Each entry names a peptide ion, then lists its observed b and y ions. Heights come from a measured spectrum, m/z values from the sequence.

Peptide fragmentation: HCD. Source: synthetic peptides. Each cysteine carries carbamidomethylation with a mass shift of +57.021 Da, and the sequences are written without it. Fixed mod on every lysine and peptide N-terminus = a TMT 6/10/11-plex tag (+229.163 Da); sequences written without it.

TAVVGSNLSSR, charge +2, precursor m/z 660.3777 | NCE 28
175.1190 659 y(1)
262.1510 100 y(2)
331.2179 999 b(1)
349.1830 140 y(3)
402.2550 859 b(2)
462.2671 110 y(4)
501.3234 989 b(3)
576.3100 50 y(5)
600.3918 749 b(4)
657.4133 190 b(5)
663.3420 90 y(6)
720.3635 629 y(7)
744.4453 120 b(6)
819.4319 480 y(8)
858.4882 250 b(7)
918.5003 280 y(9)
989.5374 390 y(10)
1058.6044 100 b(9)
1145.6364 100 b(10)

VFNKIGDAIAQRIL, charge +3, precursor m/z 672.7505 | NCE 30
329.2386 77 b(1)
474.3076 154 b(4)^2+
530.8496 230 b(5)^2+
616.8738 999 b(7)^2+
652.3923 230 b(8)^2+
708.9344 230 b(9)^2+
744.4529 77 b(10)^2+
784.5040 384 y(7)
844.5065 154 y(13)^2+
956.5524 77 y(9)

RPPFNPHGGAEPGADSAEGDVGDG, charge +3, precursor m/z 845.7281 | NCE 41
191.0663 80 y(2)
248.0877 50 y(3)
347.1561 30 y(4)
386.2713 360 b(1)
421.2477 130 b(5)^2+
469.7741 180 b(6)^2+
483.3241 10 b(2)
538.3036 250 b(7)^2+
566.8143 130 b(8)^2+
595.3250 390 b(9)^2+
630.8436 360 b(10)^2+
695.3649 999 b(11)^2+
727.4453 30 b(4)
743.8913 50 b(12)^2+
772.4020 120 b(13)^2+
807.9205 60 b(14)^2+
841.4882 190 b(5)
865.4340 180 b(15)^2+
908.9501 40 b(16)^2+
938.5410 30 b(6)
1075.5999 50 b(7)
1260.6799 20 b(10)
1389.7225 60 b(11)

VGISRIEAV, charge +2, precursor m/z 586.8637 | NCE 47
118.0863 360 y(1)
189.1234 260 y(2)
318.1660 20 y(3)
329.2386 549 b(1)
371.7423 470 b(5)^2+
386.2601 949 b(2)
492.8056 180 b(7)^2+
499.3441 999 b(3)
528.3242 60 b(8)^2+
586.3762 539 b(4)
587.3511 310 y(5)
674.3832 110 y(6)
787.4672 30 y(7)
844.4887 310 y(8)

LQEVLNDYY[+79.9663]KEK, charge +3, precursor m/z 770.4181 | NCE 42
343.2543 769 b(1)
376.2757 909 y(1)
431.7917 80 y(3)^2+
471.3128 519 b(2)
505.3183 270 y(2)
553.3066 40 y(4)^2+
600.3555 999 b(3)
634.8383 260 y(5)^2+
692.3517 40 y(6)^2+
699.4238 529 b(4)
805.9152 30 y(8)^2+
812.5079 190 b(5)
862.5762 70 y(3)
926.5508 120 b(6)
967.4893 20 b(11)^2+
1041.5778 300 b(7)
1204.6411 40 b(8)
1268.6692 50 y(5)
1610.8231 30 y(8)

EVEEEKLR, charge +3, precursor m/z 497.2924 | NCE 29
175.1190 969 y(1)
323.2341 330 y(3)^2+
387.7554 649 y(4)^2+
452.2767 699 y(5)^2+
458.2812 140 b(2)
566.3322 190 y(7)^2+
587.3238 470 b(3)
601.8371 889 b(6)^2+
658.3791 999 b(7)^2+
716.3664 460 b(4)
845.4090 140 b(5)